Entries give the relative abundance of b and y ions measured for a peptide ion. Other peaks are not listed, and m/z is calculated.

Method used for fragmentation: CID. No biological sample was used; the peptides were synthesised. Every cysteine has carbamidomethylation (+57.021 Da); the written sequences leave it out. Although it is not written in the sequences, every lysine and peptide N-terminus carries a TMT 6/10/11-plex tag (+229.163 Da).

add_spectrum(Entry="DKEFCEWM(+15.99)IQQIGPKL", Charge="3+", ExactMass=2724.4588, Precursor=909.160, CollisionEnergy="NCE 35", peak_list=[(643.434,1000,"y4"),(1042.023,980,"b12++"),(985.481,910,"b11++"),(800.881,540,"b8++"),(1070.534,400,"b13++"),(756.518,360,"y5"),(857.423,290,"b9++"),(586.413,270,"y3"),(921.452,220,"b10++"),(1012.635,170,"y7"),(884.577,160,"y6"),(727.363,140,"b7++"),(634.323,110,"b6++"),(1125.719,90,"y8"),(1267.639,60,"b6"),(345.197,50,"b1"),(831.498,50,"b3"),(489.360,40,"y2"),(794.442,40,"y11++"),(978.566,40,"b4"),(1191.142,40,"y15++"),(1453.719,40,"b7"),(569.802,30,"b5++"),(1713.838,30,"b9"),(416.252,20,"b3++"),(729.921,20,"y10++"),(1138.597,20,"b5"),(1272.755,20,"y9"),(1600.754,20,"b8"),(702.455,10,"b2"),(874.457,10,"y12++"),(1458.834,10,"y10")])

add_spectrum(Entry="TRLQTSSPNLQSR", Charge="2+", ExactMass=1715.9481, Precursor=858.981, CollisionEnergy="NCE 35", peak_list=[(829.509,1000,"b5"),(728.462,460,"b4"),(714.389,260,"y6"),(607.838,230,"b9++"),(1230.644,220,"y11"),(771.925,170,"b12++"),(1542.844,140,"b12"),(664.380,130,"b10++"),(1117.560,130,"y10"),(801.421,120,"y7"),(1003.573,110,"b7"),(888.453,100,"y8"),(989.501,100,"y9"),(487.319,90,"b2"),(600.403,80,"b3"),(1214.669,80,"b9"),(1327.753,80,"b10"),(1100.626,60,"b8"),(916.541,50,"b6"),(1455.812,50,"b11"),(693.876,40,"y12++"),(331.218,30,"b1"),(503.294,30,"y4"),(390.210,20,"y3"),(502.290,20,"b7++"),(550.817,20,"b8++"),(559.283,20,"y10++"),(617.337,20,"y5"),(262.151,10,"y2"),(458.774,10,"b6++")])

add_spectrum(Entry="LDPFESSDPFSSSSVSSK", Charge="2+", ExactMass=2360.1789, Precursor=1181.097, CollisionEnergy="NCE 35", peak_list=[(1241.657,1000,"y10"),(1120.536,810,"b8"),(458.281,490,"b2"),(1903.912,460,"y16"),(831.445,140,"b5"),(1530.749,120,"y13"),(550.340,100,"y3"),(997.536,70,"y8"),(1356.684,60,"y11"),(823.472,50,"y6"),(910.504,50,"y7"),(1443.716,50,"y12"),(918.477,40,"b6"),(1811.854,40,"b15"),(463.308,30,"y2"),(702.402,30,"b4"),(736.440,30,"y5"),(952.460,30,"y16++"),(1005.509,30,"b7"),(1364.657,30,"b10"),(1659.791,30,"y14"),(376.276,20,"y1"),(649.408,20,"y4"),(1144.605,20,"y9"),(343.254,10,"b1"),(830.399,10,"y14++"),(1451.689,10,"b11"),(1712.785,10,"b14"),(1898.886,10,"b16"),(1985.918,10,"b17")])

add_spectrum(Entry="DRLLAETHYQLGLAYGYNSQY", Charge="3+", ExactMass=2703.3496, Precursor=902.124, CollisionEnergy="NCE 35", peak_list=[(987.536,1000,"b15++"),(870.486,730,"b13++"),(1097.578,630,"b17++"),(1154.600,600,"b18++"),(906.004,550,"b14++"),(785.433,500,"b11++"),(728.891,490,"b10++"),(1016.047,460,"b16++"),(813.944,430,"b12++"),(1198.116,300,"b19++"),(583.330,190,"b8++"),(664.862,180,"b9++"),(965.400,150,"y8"),(1135.505,110,"y10"),(1262.145,110,"b20++"),(731.299,80,"y6"),(1180.587,80,"y20++"),(1248.589,70,"y11"),(345.197,60,"b1"),(927.546,60,"b6"),(464.277,50,"b6++"),(674.278,50,"y5"),(1165.653,40,"b8"),(514.801,30,"b7++"),(1028.594,30,"b7"),(1078.484,30,"y9"),(1376.648,30,"y12"),(1539.711,30,"y13"),(310.140,20,"y2"),(397.172,20,"y3"),(399.755,20,"b5++"),(511.215,20,"y4"),(727.466,20,"b4"),(989.453,20,"y17++"),(1328.716,20,"b9"),(501.298,10,"b2"),(889.413,10,"y15++"),(1569.859,10,"b11"),(1777.818,10,"y15")])

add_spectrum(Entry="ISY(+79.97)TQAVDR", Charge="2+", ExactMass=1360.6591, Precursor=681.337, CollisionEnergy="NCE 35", peak_list=[(1187.555,1000,"b8"),(673.316,830,"b3"),(1019.419,650,"y8"),(973.459,390,"b6"),(1072.528,390,"b7"),(902.422,290,"b5"),(343.254,270,"b1"),(230.629,250,"y4++"),(460.251,180,"y4"),(389.214,150,"y3"),(290.146,140,"y2"),(774.364,90,"b4"),(932.387,80,"y7"),(430.286,70,"b2"),(588.310,60,"y5"),(689.358,50,"y6")])

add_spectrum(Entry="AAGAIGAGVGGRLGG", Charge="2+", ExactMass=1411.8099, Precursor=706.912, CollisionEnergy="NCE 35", peak_list=[(800.437,1000,"y10"),(500.303,870,"b4"),(584.343,820,"b12++"),(1112.617,670,"y14"),(613.387,650,"b5"),(670.409,570,"b6"),(1041.580,550,"y13"),(798.467,500,"b8"),(913.521,490,"y11"),(669.396,450,"b14++"),(897.536,400,"b9"),(741.446,370,"b7"),(301.207,360,"b1"),(429.266,340,"b3"),(672.379,290,"y8"),(372.244,260,"b2"),(640.885,220,"b13++"),(516.289,200,"y6"),(984.559,200,"y12"),(743.416,170,"y9"),(954.557,150,"b10"),(615.357,90,"y7"),(1011.578,70,"b11"),(459.267,50,"y5"),(400.722,30,"y10++"),(402.246,30,"y4"),(457.264,30,"y11++"),(246.145,20,"y3"),(521.294,10,"y13++")])

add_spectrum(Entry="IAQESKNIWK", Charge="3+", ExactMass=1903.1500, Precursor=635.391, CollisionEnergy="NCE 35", peak_list=[(781.459,1000,"y9++"),(617.390,930,"y6++"),(562.355,890,"y2"),(671.908,880,"b8++"),(615.366,840,"b7++"),(376.276,510,"y1"),(764.948,480,"b9++"),(671.393,400,"b4"),(343.254,390,"b1"),(681.911,340,"y7++"),(558.345,320,"b6++"),(745.940,290,"y8++"),(789.482,270,"y4"),(675.439,220,"y3"),(414.291,200,"b2"),(542.350,190,"b3"),(573.874,170,"y5++"),(758.425,100,"b5"),(1115.682,50,"b6"),(188.642,30,"y1++"),(1342.809,30,"b8"),(1229.725,20,"b7"),(1233.772,20,"y6"),(1146.740,10,"y5"),(1362.815,10,"y7")])

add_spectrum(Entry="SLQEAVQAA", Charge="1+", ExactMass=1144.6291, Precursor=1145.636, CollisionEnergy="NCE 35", peak_list=[(985.552,1000,"b7"),(857.493,910,"b6"),(1056.589,850,"b8"),(758.425,720,"b5"),(687.387,400,"b4"),(558.345,140,"b3"),(829.441,130,"y8"),(430.286,50,"b2")])

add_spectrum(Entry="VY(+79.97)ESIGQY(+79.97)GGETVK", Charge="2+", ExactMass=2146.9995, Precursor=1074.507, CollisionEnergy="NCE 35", peak_list=[(1247.587,1000,"y9"),(376.276,620,"y1"),(701.311,450,"b3"),(819.477,420,"y6"),(901.427,340,"b5"),(576.392,300,"y3"),(1447.703,290,"y11"),(1086.507,230,"b7"),(958.448,220,"b6"),(1572.622,220,"b11"),(1329.537,180,"b8"),(1360.671,180,"y10"),(475.344,160,"y2"),(572.268,160,"b2"),(788.343,160,"b4"),(762.456,130,"y5"),(1062.507,120,"y7"),(1819.775,110,"y13"),(329.239,100,"b1"),(1386.558,80,"b9"),(1772.738,80,"b13"),(705.434,70,"y4"),(1443.580,60,"b10"),(1576.746,40,"y12"),(680.839,20,"y10++"),(1190.566,20,"y8"),(1673.670,20,"b12"),(595.786,10,"y8++"),(624.297,10,"y9++")])

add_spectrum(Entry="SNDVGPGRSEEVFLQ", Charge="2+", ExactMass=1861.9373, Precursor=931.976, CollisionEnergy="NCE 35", peak_list=[(858.941,1000,"b14++"),(802.399,770,"b13++"),(546.272,650,"b3"),(1317.680,380,"y12"),(728.865,330,"b12++"),(679.331,260,"b11++"),(645.341,180,"b4"),(1218.611,160,"y11"),(614.810,90,"b10++"),(702.362,80,"b5"),(851.415,50,"y7"),(1161.590,40,"y10"),(1357.655,40,"b11"),(1456.723,40,"b12"),(431.245,30,"b2"),(1603.791,30,"b13"),(506.297,20,"y4"),(716.857,20,"y13++"),(1012.537,20,"b8"),(1228.612,20,"b10"),(1432.707,20,"y13"),(1716.875,20,"b14"),(317.202,10,"b1"),(407.229,10,"y3"),(856.436,10,"b7"),(1007.516,10,"y8"),(1546.750,10,"y14")])

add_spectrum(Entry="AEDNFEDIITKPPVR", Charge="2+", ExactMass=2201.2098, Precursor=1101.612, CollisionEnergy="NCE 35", peak_list=[(1050.458,1000,"b7"),(1152.767,740,"y8"),(545.277,480,"b3"),(468.293,410,"y4"),(829.477,340,"y12++"),(1039.682,320,"y7"),(926.598,280,"y6"),(1657.948,260,"y12"),(1267.794,220,"y9"),(825.551,190,"y5"),(935.431,180,"b6"),(1276.626,180,"b9"),(806.388,140,"b5"),(1734.931,140,"b11"),(659.320,120,"b4"),(1163.542,110,"b8"),(1543.905,110,"y11"),(1396.836,100,"y10"),(1014.556,90,"b14++"),(576.887,60,"y8++"),(886.991,60,"y13++"),(430.250,50,"b2"),(867.969,50,"b11++"),(1772.974,50,"y13"),(1902.017,50,"y14"),(1377.674,40,"b10"),(772.456,20,"y11++"),(698.922,10,"y10++"),(965.022,10,"b13++"),(1831.984,10,"b12")])

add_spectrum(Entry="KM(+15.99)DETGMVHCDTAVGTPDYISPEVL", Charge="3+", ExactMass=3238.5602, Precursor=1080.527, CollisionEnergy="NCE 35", peak_list=[(1348.642,1000,"b20++"),(1025.494,860,"b14++"),(1392.158,540,"b21++"),(1104.529,370,"b16++"),(1210.568,330,"b18++"),(1292.100,290,"b19++"),(975.960,280,"b13++"),(1032.525,240,"y9"),(889.917,210,"b11++"),(457.266,140,"y4"),(1190.594,110,"y11"),(544.298,90,"y5"),(683.859,70,"b8++"),(849.490,70,"b3"),(1054.005,70,"b15++"),(752.389,50,"b9++"),(940.441,50,"b12++"),(1360.699,50,"y13"),(1366.711,40,"b8"),(832.404,30,"b10++"),(1052.490,30,"y19++"),(1289.662,30,"y12"),(1505.206,30,"b23++"),(425.249,20,"b3++"),(634.325,20,"b7++"),(734.464,20,"b2"),(820.445,20,"y7"),(935.472,20,"y8"),(978.533,20,"b4"),(1133.573,20,"y10"),(1267.643,20,"b7"),(1778.828,20,"b11"),(489.770,10,"b4++"),(587.428,10,"b1"),(657.382,10,"y6"),(937.435,10,"y17++"),(1461.747,10,"y14"),(1503.770,10,"b9")])

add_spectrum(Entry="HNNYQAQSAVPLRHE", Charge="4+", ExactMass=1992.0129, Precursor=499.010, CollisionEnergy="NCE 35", peak_list=[(651.357,1000,"y5"),(326.182,587,"y5++"),(622.305,454,"b9++"),(586.786,351,"b8++"),(543.270,268,"b7++"),(618.328,247,"y11++"),(554.305,237,"y4"),(479.241,196,"b6++"),(671.839,196,"b10++"),(379.693,175,"b4++"),(466.909,165,"y12+++"),(298.161,155,"b3++"),(443.722,134,"b5++"),(615.994,113,"b14+++"),(699.860,113,"y12++"),(454.751,103,"y8++"),(481.272,103,"b2"),(375.716,62,"y6++"),(367.229,52,"b1"),(412.555,41,"y11+++"),(441.220,41,"y3"),(570.308,41,"b13+++"),(595.315,41,"b3"),(750.426,41,"y6"),(518.780,31,"y9++"),(241.140,21,"b2++"),(411.235,21,"y7++"),(504.923,21,"y13+++"),(758.378,21,"b4"),(148.060,10,"y1"),(285.119,10,"y2"),(369.868,10,"y10+++"),(813.903,10,"y14++"),(886.437,10,"b5"),(908.495,10,"y8")])

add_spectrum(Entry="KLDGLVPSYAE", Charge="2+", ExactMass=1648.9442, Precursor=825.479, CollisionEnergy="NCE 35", peak_list=[(1084.713,1000,"b6"),(566.246,850,"y5"),(751.953,690,"b10++"),(815.539,690,"b3"),(542.860,420,"b6++"),(716.434,330,"b9++"),(985.645,120,"b5"),(493.326,110,"b5++"),(700.512,100,"b2"),(634.903,90,"b8++"),(587.428,80,"b1"),(591.387,60,"b7++"),(665.314,60,"y6"),(382.161,30,"y3"),(835.420,30,"y8"),(872.561,20,"b4"),(1268.798,20,"b8"),(469.193,10,"y4"),(950.447,10,"y9"),(1063.531,10,"y10")])